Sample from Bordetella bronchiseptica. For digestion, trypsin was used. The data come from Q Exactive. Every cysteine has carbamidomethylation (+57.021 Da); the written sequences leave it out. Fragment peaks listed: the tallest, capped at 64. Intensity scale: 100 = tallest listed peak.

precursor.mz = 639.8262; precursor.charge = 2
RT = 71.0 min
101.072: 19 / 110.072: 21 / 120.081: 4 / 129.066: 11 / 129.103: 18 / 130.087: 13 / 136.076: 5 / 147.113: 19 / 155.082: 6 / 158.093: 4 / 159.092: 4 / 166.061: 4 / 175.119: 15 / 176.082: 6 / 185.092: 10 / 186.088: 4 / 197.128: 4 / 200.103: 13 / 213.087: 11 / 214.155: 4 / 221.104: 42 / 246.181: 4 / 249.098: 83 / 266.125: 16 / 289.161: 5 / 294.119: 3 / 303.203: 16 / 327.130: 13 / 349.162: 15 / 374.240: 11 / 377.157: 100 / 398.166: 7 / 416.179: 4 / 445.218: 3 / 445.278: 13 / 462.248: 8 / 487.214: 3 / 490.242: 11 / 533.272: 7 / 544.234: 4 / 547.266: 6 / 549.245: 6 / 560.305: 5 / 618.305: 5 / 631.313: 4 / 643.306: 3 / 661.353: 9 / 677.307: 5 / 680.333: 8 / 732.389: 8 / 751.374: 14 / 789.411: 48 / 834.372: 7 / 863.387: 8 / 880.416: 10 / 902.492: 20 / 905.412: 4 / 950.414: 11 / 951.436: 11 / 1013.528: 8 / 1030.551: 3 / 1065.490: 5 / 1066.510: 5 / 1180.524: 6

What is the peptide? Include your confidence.
(pyro)-QHQIGATDAAGVK
Posterior probability: 99%
Not ruled out: none

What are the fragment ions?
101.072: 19 [imm(Q)] / 110.072: 21 [imm(H)] / 120.081: 4 [unassigned] / 129.066: 11 [unassigned] / 129.103: 18 [y1-H2O] / 130.087: 13 [y1-NH3] / 136.076: 5 [unassigned] / 147.113: 19 [y1] / 155.082: 6 [unassigned] / 158.093: 4 [unassigned] / 159.092: 4 [unassigned] / 166.061: 4 [unassigned] / 175.119: 15 [unassigned] / 176.082: 6 [unassigned] / 185.092: 10 [unassigned] / 186.088: 4 [unassigned] / 197.128: 4 [unassigned] / 200.103: 13 [unassigned] / 213.087: 11 [unassigned] / 214.155: 4 [unassigned] / 221.104: 42 [a2] / 246.181: 4 [y2] / 249.098: 83 [b2] / 266.125: 16 [int. HQ] / 289.161: 5 [unassigned] / 294.119: 3 [unassigned] / 303.203: 16 [y3] / 327.130: 13 [unassigned] / 349.162: 15 [a3] / 374.240: 11 [y4] / 377.157: 100 [b3] / 398.166: 7 [unassigned] / 416.179: 4 [unassigned] / 445.218: 3 [unassigned] / 445.278: 13 [y5] / 462.248: 8 [a4] / 487.214: 3 [unassigned] / 490.242: 11 [b4] / 533.272: 7 [unassigned] / 544.234: 4 [unassigned] / 547.266: 6 [b5] / 549.245: 6 [unassigned] / 560.305: 5 [y6] / 618.305: 5 [b6] / 631.313: 4 [precursor-NH3^2] / 643.306: 3 [unassigned] / 661.353: 9 [y7] / 677.307: 5 [unassigned] / 680.333: 8 [unassigned] / 732.389: 8 [y8] / 751.374: 14 [unassigned] / 789.411: 48 [y9] / 834.372: 7 [b8] / 863.387: 8 [unassigned] / 880.416: 10 [unassigned] / 902.492: 20 [y10] / 905.412: 4 [b9] / 950.414: 11 [unassigned] / 951.436: 11 [unassigned] / 1013.528: 8 [y11-NH3] / 1030.551: 3 [y11] / 1065.490: 5 [unassigned] / 1066.510: 5 [unassigned] / 1180.524: 6 [unassigned]
Another precursor seems to contribute: GAAQSWQMENR (2+), giving b2 (129.066), y1 (175.119), b3 (200.103), y2 (289.161), y4 (549.245), y5 (677.307), y6 (863.387), y7 (950.414)